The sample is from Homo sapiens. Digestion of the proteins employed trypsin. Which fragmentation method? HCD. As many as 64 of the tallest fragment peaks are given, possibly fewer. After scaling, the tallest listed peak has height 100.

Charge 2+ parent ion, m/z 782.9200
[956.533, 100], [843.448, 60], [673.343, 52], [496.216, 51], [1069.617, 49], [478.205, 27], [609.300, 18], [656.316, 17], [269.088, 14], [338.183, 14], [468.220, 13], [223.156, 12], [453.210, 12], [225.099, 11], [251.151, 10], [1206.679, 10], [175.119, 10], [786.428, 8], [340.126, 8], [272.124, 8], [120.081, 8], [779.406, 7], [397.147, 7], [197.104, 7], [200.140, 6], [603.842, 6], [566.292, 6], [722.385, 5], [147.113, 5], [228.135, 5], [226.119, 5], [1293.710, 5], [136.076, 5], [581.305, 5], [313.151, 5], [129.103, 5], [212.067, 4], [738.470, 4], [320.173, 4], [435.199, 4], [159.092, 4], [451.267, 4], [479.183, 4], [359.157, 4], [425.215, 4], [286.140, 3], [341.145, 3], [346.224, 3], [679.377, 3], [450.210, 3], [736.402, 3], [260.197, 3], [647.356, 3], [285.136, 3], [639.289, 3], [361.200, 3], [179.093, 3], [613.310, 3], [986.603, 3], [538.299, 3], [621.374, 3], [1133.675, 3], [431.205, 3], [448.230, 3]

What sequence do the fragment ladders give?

Precursor m/z 782.9200 at 2+ works out to 1563.825 Da neutral mass.

Reading from the C-terminal end, the y series starts at water plus a proton (19.018):
y1 175.119: +156.101 = R
y2 361.200: +186.081 = W
y3 448.230: +87.030 = S
y5 673.343: +225.113 = tentatively P + Q, order unknown
y6 786.428: +113.085 = L/I
y7 843.448: +57.020 = G
y8 956.533: +113.085 = L/I
y9 1069.617: +113.084 = L/I
y10 1206.679: +137.062 = H
y11 1293.710: +87.031 = S
MH+ - last y ion: 271.12 = tentatively D + R, order unknown

b series, read from the N-terminus, starting from a proton (1.007):
b2 272.124: +271.117 = tentatively D + R, order unknown
b3 359.157: +87.033 = S
b4 496.216: +137.059 = H
b5 609.300: +113.084 = L/I
b6 722.385: +113.085 = L/I
b7 779.406: +57.021 = G

Together the steps give <gap 271.117>SHLLGL<gap 225.113>SWR, with each open stretch written as its mass. I and L are not distinguished.

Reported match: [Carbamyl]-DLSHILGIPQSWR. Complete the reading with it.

271.117 = [Carbamyl]-DL (calculated 271.117)
225.113 = PQ (calculated 225.111)
Whole peptide: calculated 1563.816 Da, measured 1563.825.

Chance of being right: 90%
Ion assignments: 175.12 is y1 | 361.20 is y2 | 448.23 is y3 | 673.34 is y5 | 786.43 is y6 | 843.45 is y7 | 956.53 is y8 | 1069.62 is y9 | 1206.68 is y10 | 603.84 is y10²⁺ | 1293.71 is y11 | 647.36 is y11²⁺ | 272.12 is b2 | 359.16 is b3 | 496.22 is b4 | 609.30 is b5 | 722.39 is b6 | 779.41 is b7 | 431.21 is y3-NH3 | 656.32 is y5-NH3 | 341.15 is b3-H2O | 478.21 is b4-H2O | 468.22 is a4 | 581.31 is a5 | 197.10 is int. SH-CO | 223.16 is int. HI-CO | 225.10 is int. SH | 226.12 is int. PQ | 251.15 is int. HI | 313.15 is int. PQS | 320.17 is int. LSH-H2O | 338.18 is int. LSH | 451.27 is int. LSHI | 159.09 is Imm-W